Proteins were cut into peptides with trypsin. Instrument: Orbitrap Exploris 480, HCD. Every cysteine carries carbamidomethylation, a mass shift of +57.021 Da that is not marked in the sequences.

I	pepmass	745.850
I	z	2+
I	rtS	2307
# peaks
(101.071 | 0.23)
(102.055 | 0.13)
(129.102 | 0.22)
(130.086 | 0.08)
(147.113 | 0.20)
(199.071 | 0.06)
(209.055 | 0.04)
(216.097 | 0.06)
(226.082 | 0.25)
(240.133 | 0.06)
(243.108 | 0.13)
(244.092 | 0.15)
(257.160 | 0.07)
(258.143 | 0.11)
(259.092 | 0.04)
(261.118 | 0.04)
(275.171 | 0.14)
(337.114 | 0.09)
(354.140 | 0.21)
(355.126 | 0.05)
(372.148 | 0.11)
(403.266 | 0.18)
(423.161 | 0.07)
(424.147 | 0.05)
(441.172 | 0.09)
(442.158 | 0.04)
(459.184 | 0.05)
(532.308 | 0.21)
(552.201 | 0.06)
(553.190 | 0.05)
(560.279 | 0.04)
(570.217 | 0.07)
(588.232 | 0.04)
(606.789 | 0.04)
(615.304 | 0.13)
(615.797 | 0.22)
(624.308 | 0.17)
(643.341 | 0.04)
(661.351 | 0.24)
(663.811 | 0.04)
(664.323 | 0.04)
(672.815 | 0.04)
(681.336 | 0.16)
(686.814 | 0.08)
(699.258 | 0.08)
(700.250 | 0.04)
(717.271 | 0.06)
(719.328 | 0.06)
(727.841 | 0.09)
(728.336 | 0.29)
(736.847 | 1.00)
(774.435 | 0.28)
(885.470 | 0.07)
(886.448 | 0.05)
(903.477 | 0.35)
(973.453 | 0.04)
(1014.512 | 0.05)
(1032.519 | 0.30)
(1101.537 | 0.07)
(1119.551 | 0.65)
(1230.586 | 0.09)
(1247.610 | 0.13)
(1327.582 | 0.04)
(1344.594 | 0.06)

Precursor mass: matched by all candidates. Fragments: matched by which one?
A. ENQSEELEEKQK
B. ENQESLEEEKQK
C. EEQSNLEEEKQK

Final answer: A, ENQSEELEEKQK.

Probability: 99%
Annotated peaks:
147.113: y1
275.171: y2
403.266: y3
532.308: y4
661.351: y5
774.435: y6
903.477: y7
1032.519: y8
1119.551: y9
560.279: y9++
1247.610: y10
624.308: y10++
681.336: y11++
244.092: b2
372.148: b3
459.184: b4
717.271: b6
1344.594: b11
129.102: y1-H2O
130.086: y1-NH3
257.160: y2-H2O
258.143: y2-NH3
643.341: y5-H2O
885.470: y7-H2O
886.448: y7-NH3
1014.512: y8-H2O
1101.537: y9-H2O
1230.586: y10-NH3
615.304: y10-H2O++
615.797: y10-NH3++
672.815: y11-NH3++
226.082: b2-H2O
354.140: b3-H2O
355.126: b3-NH3
441.172: b4-H2O
442.158: b4-NH3
570.217: b5-H2O
699.258: b6-H2O
102.055: a1
216.097: a2
736.847: precursor-H2O++
243.108: NQ internal
259.092: EE internal
101.071: Imm-Q